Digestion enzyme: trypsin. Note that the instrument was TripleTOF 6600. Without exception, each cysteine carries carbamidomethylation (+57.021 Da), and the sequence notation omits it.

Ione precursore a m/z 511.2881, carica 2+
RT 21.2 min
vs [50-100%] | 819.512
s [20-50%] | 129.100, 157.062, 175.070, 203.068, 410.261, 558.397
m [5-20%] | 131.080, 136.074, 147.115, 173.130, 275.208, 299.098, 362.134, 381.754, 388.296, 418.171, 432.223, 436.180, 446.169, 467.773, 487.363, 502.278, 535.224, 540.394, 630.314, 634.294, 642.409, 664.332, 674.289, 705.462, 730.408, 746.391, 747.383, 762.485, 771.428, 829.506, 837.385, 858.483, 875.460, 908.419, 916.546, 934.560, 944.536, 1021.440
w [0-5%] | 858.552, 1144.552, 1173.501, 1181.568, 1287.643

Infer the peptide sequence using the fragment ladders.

A neutral mass of 1020.562 Da follows from the precursor at m/z 511.2881 with charge 2+.

The y series goes from the C-terminus, and its starting value is water plus a proton (19.018):
y1 147.115: +128.097 = K
y2 275.208: +128.093 = K
y3 388.296: +113.088 = L/I
y4 487.363: +99.067 = V
y5 558.397: +71.034 = A
y6 705.462: +147.065 = F
y7 762.485: +57.023 = G
y8 819.512: +57.027 = G
Spacing between the final y ion and MH+: 202.06 = a gap that fits D + S (order open)

b ions in order from the N-terminus, measured from a proton (1.007):
b2 203.068: +202.061 = a gap that fits A + M, or D + S (order open)
b 535.224: +332.156 = an unread stretch
b 634.294: +99.070 = V
b 747.383: +113.089 = L/I
b 875.460: +128.077 = K
Final b -> MH+ less water: 128.10 = K

Partial sequence: [gap 202.061]GGFAVLKK. L is written for L/I.

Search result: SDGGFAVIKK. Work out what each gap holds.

SD accounts for the 202.061 gap (calc. 202.059).
Its calculated mass is 1020.560 Da, and the precursor gives 1020.562.

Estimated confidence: almost certain, 99%
Peaks accounted for: [(147.115, "y_1"), (275.208, "y_2"), (388.296, "y_3"), (487.363, "y_4"), (558.397, "y_5"), (705.462, "y_6"), (762.485, "y_7"), (381.754, "y_7++"), (819.512, "y_8"), (410.261, "y_8++"), (467.773, "y_9++"), (203.068, "b_2"), (535.224, "b_6"), (634.294, "b_7"), (747.383, "b_8"), (875.460, "b_9"), (916.546, "y_9-H2O"), (299.098, "b_4-H2O"), (446.169, "b_5-H2O"), (175.070, "a_2"), (502.278, "parent-H2O++")]